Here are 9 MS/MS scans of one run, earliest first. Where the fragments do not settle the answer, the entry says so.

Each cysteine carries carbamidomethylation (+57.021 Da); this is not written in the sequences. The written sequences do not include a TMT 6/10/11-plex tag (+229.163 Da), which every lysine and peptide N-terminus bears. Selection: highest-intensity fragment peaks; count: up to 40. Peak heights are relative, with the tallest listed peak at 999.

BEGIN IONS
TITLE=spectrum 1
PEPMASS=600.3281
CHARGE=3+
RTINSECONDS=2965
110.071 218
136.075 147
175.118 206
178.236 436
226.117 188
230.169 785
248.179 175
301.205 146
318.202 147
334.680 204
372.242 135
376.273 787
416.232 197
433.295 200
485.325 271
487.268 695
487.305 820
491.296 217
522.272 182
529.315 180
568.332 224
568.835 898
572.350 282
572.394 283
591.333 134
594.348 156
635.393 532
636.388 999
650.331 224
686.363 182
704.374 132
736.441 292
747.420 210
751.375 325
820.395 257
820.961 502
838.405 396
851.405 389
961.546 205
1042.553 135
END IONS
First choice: YEAGTSPQTPLHLR [highly likely]
Marked peaks:
mz,ion
175.118,y1
635.393,y5
318.202,y5(2+)
736.441,y6
961.546,y8
522.272,b2
650.331,b4
751.375,b5
838.405,b6
820.395,b6-18
110.071,immonium H
136.075,immonium Y
230.169,cleaved tag

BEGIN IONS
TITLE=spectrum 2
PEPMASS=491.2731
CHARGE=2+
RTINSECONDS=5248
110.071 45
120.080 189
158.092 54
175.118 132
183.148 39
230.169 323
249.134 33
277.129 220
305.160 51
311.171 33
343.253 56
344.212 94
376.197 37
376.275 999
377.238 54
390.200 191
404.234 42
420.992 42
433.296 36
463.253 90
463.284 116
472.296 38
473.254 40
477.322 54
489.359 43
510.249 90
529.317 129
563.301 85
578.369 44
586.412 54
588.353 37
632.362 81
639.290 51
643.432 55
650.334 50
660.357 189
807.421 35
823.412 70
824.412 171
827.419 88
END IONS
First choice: no peptide assigned

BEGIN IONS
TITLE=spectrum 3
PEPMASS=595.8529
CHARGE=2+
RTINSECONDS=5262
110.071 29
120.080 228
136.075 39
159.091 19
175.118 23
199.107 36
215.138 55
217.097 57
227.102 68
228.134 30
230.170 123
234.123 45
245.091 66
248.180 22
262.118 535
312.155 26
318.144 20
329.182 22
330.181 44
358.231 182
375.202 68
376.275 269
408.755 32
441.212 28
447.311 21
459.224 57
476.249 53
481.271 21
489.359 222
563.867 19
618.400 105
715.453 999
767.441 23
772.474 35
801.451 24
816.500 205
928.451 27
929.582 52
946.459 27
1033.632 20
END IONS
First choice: no reliable match

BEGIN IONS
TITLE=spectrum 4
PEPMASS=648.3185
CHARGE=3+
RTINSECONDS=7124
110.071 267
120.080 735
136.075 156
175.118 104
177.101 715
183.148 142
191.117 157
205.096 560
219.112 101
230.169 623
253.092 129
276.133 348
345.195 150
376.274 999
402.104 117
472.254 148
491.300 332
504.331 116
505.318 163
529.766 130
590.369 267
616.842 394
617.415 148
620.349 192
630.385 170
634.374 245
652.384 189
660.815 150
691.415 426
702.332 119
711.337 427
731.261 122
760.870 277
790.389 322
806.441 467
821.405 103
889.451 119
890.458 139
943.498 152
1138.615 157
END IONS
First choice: unknown

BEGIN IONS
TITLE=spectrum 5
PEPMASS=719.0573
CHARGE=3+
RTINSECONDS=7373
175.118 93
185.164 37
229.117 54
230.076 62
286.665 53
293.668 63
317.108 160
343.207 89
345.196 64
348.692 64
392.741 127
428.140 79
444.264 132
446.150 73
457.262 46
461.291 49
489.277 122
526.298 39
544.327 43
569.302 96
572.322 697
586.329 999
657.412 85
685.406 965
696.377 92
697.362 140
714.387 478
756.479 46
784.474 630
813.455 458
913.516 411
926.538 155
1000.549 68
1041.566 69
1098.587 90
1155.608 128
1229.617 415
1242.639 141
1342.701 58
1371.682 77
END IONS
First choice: unassigned

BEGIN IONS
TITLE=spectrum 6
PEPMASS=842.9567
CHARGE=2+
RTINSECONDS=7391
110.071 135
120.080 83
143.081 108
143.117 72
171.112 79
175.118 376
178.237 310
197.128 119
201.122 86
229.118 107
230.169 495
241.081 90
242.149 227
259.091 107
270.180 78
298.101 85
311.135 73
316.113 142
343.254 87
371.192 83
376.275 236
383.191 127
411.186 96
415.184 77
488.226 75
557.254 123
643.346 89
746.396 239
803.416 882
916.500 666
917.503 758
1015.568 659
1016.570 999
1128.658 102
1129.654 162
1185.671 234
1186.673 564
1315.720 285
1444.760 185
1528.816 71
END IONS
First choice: unidentified

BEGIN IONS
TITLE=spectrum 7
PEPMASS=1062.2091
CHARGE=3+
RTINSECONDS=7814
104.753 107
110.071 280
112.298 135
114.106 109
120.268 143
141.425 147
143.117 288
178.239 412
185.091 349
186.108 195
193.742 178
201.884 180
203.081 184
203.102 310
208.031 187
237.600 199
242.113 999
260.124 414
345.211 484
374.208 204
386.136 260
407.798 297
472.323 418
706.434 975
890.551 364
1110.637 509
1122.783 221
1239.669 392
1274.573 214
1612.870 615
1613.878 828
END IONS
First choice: unidentified

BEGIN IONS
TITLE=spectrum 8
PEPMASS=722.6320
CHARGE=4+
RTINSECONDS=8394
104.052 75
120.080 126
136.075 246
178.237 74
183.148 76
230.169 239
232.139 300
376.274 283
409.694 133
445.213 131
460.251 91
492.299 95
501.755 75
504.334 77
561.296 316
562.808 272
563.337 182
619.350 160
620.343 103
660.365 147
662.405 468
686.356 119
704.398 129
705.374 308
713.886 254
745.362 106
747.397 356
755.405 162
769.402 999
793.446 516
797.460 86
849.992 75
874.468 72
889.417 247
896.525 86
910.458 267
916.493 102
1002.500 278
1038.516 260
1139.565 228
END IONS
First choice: unassigned

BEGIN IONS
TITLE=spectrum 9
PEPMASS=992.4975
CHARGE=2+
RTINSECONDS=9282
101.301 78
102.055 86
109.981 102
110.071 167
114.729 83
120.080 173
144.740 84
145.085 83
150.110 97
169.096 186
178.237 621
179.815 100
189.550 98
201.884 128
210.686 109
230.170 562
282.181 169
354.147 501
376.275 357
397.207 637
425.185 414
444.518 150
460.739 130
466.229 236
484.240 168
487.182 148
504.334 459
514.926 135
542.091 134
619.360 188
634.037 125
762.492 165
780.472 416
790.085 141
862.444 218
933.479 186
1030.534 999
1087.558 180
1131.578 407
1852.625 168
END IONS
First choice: no reliable match

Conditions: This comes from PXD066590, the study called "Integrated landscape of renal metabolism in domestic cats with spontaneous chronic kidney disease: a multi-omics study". This sample is of Felis catus origin. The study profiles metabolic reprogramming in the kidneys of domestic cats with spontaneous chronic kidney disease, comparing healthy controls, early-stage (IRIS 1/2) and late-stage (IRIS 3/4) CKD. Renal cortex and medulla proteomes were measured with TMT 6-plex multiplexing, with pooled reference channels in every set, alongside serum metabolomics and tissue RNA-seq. Recorded for this sample: material: kidney cortex. Protease for the digest: trypsin. MS used: Orbitrap Fusion Lumos.